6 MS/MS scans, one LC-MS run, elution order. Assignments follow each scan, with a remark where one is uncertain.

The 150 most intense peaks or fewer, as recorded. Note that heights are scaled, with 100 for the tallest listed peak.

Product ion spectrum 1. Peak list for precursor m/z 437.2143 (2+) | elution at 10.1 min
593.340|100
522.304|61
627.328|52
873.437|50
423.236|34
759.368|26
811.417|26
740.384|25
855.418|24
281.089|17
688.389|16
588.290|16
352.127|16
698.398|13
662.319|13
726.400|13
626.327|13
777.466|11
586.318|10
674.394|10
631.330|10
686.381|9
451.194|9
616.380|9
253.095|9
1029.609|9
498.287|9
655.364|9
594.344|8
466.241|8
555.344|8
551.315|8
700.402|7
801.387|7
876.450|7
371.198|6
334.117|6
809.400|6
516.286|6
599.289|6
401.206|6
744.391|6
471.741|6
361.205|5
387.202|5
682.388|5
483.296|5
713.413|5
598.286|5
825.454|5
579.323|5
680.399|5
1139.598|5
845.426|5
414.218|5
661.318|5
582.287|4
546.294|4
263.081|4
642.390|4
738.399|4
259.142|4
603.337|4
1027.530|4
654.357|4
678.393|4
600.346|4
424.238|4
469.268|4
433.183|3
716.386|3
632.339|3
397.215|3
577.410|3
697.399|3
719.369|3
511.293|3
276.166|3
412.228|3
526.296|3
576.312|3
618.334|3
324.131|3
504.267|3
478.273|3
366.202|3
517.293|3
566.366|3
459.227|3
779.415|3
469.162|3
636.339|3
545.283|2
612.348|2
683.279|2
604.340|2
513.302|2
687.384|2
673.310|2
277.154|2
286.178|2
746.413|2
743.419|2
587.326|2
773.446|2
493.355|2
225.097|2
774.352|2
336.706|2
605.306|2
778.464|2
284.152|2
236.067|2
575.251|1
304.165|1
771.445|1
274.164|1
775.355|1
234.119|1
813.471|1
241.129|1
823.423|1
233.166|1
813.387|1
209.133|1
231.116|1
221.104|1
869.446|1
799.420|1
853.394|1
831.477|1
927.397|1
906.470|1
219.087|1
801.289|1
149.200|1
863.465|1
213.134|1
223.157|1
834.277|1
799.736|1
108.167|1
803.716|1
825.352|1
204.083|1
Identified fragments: 276.166 y_2; 423.236 y_3; 522.304 y_4; 593.340 y_5; 281.089 b_2; 352.127 b_3; 451.194 b_4; 259.142 y_2-NH3; 576.312 y_5-NH3; 263.081 b_2-H2O; 334.117 b_3-H2O; 433.183 b_4-H2O; 253.095 a_2; 324.131 a_3; 424.238 y_3 13C; 594.344 y_5 13C
Interpretation: [+27.9949]-DHAVFTR
Estimated confidence: tentative

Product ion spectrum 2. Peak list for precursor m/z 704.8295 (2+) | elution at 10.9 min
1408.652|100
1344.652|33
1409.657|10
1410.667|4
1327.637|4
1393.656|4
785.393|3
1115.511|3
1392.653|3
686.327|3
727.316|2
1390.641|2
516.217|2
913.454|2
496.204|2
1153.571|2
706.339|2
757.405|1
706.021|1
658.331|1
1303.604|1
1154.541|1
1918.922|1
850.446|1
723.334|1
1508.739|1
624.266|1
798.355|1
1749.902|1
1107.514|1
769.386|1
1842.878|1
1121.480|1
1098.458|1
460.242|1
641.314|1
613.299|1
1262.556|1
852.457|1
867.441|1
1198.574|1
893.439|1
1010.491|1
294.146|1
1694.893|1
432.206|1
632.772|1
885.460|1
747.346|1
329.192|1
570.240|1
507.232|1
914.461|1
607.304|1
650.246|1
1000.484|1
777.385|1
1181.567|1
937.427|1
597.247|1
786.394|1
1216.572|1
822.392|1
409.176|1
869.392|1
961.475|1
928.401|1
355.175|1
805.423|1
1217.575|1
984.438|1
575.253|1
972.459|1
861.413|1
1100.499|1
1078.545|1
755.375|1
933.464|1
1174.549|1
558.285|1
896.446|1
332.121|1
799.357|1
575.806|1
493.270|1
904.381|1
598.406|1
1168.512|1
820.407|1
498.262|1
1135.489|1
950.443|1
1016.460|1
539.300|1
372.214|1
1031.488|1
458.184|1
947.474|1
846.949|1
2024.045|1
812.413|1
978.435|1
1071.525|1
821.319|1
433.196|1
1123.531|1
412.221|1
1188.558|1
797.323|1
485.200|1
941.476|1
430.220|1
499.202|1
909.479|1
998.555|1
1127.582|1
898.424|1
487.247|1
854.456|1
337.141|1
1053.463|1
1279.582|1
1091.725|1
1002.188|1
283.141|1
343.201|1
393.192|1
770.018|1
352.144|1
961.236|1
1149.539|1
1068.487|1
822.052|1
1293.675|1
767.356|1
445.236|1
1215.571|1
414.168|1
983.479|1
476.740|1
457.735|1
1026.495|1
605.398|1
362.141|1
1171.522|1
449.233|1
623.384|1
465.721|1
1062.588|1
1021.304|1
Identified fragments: 294.146 y_2; 409.176 y_3; 496.204 y_4; 624.266 y_5; 723.334 y_6; 822.392 y_7; 893.439 y_8; 516.217 b_4; 686.327 b_6; 785.393 b_7; 913.454 b_8; 1000.484 b_9; 1115.511 b_10; 1262.556 b_11; 432.206 y_4-CH4SO; 1188.558 y_11-CH4SO; 658.331 a_6; 885.460 a_8; 1408.652 precursor; 786.394 b_7 13C; 914.461 b_8 13C; 1409.657 precursor 13C; 1410.667 precursor 13C2
Interpretation: RFD[-18.0106]DAVVQSDM[+15.9949]K
Estimated confidence: doubtful
Competing matches: RFDD[-18.0106]AVVQSDM[+15.9949]K (doubtful)
The peaks do not settle the modification site.

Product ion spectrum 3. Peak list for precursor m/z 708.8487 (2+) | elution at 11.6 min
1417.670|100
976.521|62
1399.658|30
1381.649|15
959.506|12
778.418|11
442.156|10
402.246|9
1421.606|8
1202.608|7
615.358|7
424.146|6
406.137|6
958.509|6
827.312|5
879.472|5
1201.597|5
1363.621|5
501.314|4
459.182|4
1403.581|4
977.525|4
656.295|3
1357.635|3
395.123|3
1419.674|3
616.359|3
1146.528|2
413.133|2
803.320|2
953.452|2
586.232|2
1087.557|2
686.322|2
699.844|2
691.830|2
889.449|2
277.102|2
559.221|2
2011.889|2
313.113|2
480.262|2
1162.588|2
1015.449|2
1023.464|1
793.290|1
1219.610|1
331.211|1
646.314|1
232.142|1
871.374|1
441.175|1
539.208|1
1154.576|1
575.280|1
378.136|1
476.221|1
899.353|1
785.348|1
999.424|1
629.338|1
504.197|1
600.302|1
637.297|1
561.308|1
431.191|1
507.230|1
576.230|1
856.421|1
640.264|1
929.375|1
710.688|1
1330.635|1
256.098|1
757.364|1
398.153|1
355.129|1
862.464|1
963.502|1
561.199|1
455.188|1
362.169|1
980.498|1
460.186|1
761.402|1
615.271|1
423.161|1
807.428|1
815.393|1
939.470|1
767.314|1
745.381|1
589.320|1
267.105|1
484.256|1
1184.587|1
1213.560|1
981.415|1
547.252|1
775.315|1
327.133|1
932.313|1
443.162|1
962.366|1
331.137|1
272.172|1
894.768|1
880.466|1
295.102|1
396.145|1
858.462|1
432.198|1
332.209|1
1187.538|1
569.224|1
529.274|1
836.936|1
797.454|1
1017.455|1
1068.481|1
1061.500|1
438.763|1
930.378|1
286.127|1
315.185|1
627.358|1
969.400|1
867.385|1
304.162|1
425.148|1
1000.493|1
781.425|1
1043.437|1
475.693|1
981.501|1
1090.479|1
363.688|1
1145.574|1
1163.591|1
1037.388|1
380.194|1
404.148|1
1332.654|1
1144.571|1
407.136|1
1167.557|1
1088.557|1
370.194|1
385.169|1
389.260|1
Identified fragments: -
Interpretation: no confident match

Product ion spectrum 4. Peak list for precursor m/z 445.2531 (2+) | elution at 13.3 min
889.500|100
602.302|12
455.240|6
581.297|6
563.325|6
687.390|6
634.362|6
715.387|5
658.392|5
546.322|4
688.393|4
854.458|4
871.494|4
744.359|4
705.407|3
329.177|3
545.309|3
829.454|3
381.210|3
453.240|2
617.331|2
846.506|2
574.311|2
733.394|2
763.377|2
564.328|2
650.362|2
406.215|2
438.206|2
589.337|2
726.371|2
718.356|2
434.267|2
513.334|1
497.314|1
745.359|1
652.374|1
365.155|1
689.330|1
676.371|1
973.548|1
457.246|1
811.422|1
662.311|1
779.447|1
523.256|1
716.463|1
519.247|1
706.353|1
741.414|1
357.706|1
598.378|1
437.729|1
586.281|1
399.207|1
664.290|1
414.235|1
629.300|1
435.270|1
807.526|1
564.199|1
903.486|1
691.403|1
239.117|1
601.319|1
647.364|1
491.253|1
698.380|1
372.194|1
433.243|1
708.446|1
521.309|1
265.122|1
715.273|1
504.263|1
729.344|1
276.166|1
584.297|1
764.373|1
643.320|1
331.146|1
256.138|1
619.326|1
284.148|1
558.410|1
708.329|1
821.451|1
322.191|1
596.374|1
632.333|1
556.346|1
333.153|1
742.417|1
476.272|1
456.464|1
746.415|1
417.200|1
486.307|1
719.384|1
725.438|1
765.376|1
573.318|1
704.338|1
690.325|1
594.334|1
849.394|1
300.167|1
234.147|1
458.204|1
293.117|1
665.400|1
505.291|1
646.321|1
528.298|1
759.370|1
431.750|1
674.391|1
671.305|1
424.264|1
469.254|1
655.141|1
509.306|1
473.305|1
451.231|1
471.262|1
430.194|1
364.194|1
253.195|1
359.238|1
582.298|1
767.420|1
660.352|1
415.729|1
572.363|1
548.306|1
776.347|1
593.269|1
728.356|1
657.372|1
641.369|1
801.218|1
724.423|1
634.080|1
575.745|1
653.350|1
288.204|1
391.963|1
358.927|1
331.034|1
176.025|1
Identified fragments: 288.204 y_2; 563.325 y_4; 634.362 y_5; 705.407 y_6; 256.138 b_2; 455.240 b_4; 602.302 b_5; 715.387 b_6; 617.331 y_5-NH3; 239.117 b_2-NH3; 438.206 b_4-NH3; 584.297 b_5-H2O; 574.311 a_5; 687.390 a_6; 889.500 precursor; 564.328 y_4 13C; 688.393 a_6 13C
Interpretation: [+27.9949]-RAAQFLR
Estimated confidence: leaning

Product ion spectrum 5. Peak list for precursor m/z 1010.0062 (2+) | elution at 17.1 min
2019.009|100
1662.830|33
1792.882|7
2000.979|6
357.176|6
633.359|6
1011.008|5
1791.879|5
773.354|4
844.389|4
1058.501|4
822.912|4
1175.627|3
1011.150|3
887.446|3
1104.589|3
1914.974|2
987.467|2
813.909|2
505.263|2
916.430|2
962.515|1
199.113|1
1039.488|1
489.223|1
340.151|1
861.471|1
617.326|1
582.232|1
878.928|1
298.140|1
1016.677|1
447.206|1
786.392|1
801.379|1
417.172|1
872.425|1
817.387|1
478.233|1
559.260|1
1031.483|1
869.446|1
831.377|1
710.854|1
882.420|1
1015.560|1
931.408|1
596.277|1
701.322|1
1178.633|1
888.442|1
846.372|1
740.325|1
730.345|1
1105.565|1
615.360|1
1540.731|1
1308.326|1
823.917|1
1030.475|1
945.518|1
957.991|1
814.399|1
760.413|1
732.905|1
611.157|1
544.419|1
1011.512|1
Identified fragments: 505.263 y_4; 633.359 y_5; 861.471 y_7; 962.515 y_8; 1104.589 y_10; 1175.627 y_11; 1662.830 y_15; 1791.879 y_16; 357.176 b_3; 773.354 b_6; 844.389 b_7; 822.912 y_15-H2O++; 887.446 y_16-H2O++; 340.151 b_3-NH3; 1039.488 b_10-H2O; 2019.009 precursor; 1792.882 y_16 13C
Interpretation: NLEPEW[+3.9949]AAAATEVKEQTK
Estimated confidence: fairly confident
PTMs: oxidation to kynurenine on W6 | Molecular formula: C87H139N23O32 | Stretches of unproven order: N1-L2, P4-W6, E12-V13, E15-K18

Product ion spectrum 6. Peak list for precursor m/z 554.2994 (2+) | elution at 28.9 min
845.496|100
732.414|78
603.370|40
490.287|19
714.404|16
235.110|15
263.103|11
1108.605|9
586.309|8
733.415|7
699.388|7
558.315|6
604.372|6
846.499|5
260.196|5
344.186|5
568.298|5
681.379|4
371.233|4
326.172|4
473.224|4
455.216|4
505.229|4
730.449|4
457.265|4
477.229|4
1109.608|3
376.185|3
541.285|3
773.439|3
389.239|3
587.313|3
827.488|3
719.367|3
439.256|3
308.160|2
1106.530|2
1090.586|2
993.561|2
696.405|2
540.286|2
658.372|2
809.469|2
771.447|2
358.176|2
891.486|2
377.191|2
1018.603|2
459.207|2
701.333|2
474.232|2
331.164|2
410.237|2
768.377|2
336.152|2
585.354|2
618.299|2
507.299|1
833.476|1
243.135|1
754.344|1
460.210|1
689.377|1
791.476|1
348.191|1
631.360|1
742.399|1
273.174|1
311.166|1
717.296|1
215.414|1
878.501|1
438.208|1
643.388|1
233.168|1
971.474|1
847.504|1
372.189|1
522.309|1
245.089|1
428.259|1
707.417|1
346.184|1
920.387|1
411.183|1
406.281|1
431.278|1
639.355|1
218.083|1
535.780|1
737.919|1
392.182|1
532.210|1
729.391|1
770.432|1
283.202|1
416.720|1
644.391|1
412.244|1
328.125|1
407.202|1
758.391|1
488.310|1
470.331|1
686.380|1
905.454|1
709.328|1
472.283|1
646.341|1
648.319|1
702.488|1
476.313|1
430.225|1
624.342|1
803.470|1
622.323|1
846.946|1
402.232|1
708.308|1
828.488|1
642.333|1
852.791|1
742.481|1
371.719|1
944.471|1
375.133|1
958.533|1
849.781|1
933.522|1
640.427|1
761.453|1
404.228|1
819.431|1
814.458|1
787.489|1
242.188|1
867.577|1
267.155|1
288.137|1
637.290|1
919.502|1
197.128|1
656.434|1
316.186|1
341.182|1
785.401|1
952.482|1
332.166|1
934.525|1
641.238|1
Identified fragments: 260.196 y_2; 389.239 y_3; 490.287 y_4; 603.370 y_5; 732.414 y_6; 845.496 y_7; 263.103 b_2; 376.185 b_3; 505.229 b_4; 719.367 b_6; 242.188 y_2-H2O; 371.233 y_3-H2O; 585.354 y_5-H2O; 714.404 y_6-H2O; 827.488 y_7-H2O; 245.089 b_2-H2O; 358.176 b_3-H2O; 235.110 a_2; 348.191 a_3; 243.135 internal-LE; 457.265 internal-LELT; 473.224 internal-ELTE; 474.232 internal-ELTE 13C; 604.372 y_5 13C; 733.415 y_6 13C; 828.488 y_7-H2O 13C; 846.499 y_7 13C; 847.504 y_7 13C2
Interpretation: N[+0.9840]FLELTELK
Estimated confidence: fairly confident
PTMs: deamidation on N1 | Molecular formula: C51H82N10O17 | Stretches of unproven order: N1-F2, L8-K9

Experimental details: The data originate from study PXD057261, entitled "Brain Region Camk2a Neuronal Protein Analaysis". The biological source of the sample is Mus musculus. The sample: extract: BONCAT-labelled protein enrichment (DBCO beads). The digesting enzyme was trypsin. Which instrument? timsTOF Pro.